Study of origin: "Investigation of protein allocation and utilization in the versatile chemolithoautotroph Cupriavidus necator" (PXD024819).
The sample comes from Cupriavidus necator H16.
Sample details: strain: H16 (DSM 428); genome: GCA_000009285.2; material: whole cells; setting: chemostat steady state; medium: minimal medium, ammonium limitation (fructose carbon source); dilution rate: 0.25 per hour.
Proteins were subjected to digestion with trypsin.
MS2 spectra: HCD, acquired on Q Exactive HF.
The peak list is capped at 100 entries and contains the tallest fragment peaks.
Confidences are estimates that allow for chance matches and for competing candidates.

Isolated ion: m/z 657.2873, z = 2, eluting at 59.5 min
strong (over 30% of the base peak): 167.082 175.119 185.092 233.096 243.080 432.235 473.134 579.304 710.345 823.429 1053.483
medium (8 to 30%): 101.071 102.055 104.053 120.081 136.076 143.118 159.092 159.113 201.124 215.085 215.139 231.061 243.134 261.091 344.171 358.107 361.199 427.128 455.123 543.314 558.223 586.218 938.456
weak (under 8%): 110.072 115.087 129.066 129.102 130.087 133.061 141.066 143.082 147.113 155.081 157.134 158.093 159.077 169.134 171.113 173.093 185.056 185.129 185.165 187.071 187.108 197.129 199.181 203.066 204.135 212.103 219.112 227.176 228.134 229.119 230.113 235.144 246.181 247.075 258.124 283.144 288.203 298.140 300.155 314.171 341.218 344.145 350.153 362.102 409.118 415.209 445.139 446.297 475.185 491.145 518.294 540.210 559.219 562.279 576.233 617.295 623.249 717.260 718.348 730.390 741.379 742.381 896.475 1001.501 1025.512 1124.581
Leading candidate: EMDDLMFAWR (confident)
PTMs: none; Monoisotopic mass: 1312.5580 Da; Matched intensity: 66%; Backbone bonds with an ion: 8 of 9; Protein: Bifunctional purine biosynthesis protein PurH (purH, Q0KEC0); Protein positions: 408-417; Taxon: Cupriavidus necator; Neutral mass: 1312.560 Da
Marked peaks: 102.055 is a1, 104.053 is M immonium, 120.081 is F immonium, 158.093 is y1-NH3, 159.092 is W immonium, 175.119 is y1, 201.124 is int(DL-CO), 203.066 is int(DD-CO), 219.112 is int(FA), 229.119 is int(DL), 231.061 is int(DD), 233.096 is a2, 243.080 is b2-H2O, 247.075 is int(MD), 258.124 is int(AW), 261.091 is b2, 344.145 is int(DDL), 344.171 is y2-NH3, 350.153 is int(MFA), 358.107 is b3-H2O, 361.199 is y2, 362.102 is int(MDD), 415.209 is y3-NH3, 432.235 is y3, 473.134 is b4-H2O, 475.185 is int(MDDL), 491.145 is b4, 562.279 is y4-NH3, 579.304 is y4, 586.218 is b5-H2O, 710.345 is y5, 717.260 is b6-H2O, 823.429 is y6, 938.456 is y7, 1053.483 is y8